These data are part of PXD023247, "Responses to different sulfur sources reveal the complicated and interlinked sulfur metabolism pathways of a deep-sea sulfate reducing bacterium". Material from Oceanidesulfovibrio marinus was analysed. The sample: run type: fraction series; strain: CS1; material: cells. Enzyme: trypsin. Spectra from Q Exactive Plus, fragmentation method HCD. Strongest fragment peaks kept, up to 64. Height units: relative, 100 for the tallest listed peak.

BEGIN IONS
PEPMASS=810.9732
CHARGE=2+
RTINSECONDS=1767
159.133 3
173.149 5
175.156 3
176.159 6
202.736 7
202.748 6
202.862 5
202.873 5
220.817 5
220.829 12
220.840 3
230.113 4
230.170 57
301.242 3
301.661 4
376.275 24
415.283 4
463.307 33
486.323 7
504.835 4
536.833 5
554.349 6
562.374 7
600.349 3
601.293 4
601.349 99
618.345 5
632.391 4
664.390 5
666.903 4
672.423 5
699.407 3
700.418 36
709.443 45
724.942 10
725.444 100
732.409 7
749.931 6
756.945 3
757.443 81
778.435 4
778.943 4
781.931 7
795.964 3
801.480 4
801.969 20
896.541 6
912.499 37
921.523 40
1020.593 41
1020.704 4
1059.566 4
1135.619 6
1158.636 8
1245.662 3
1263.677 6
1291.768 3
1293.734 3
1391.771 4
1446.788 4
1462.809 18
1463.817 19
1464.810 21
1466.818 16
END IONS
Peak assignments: 376.275 = y1; 463.307 = y2; 562.374 = y3; 709.443 = y4; 921.523 = y6; 1020.593 = y7; 1135.619 = y8; 1263.677 = y10; 415.283 = b2; 486.323 = b3; 601.349 = b4; 700.418 = b5; 912.499 = b7; 1059.566 = b8; 1158.636 = b9; 1245.662 = b10; 672.423 = a5; 801.969 = precursor-18^2+; 230.170 = cleaved tag
Rank 1: K(tmt)GADVPDFVSK(tmt)
Certainty: highly likely, 85%
Other possibilities: (tmt)-KGADVPDFVSK(tmt) (less likely, 15%)
Modifications: a TMT 6/10/11-plex tag on K1 and a TMT 6/10/11-plex tag on K11 | Formula: C68[13C]8H123N15[15N]2O21 | Monoisotopic mass: 1619.9289 Da | Precursor mass error: +1.8 ppm | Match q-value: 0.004 | Protein: Pyruvate:ferredoxin oxidoreductase (nifJ, A0ABX6NC80) | Taxon: Oceanidesulfovibrio marinus | Residues the ladder does not order: P6-D7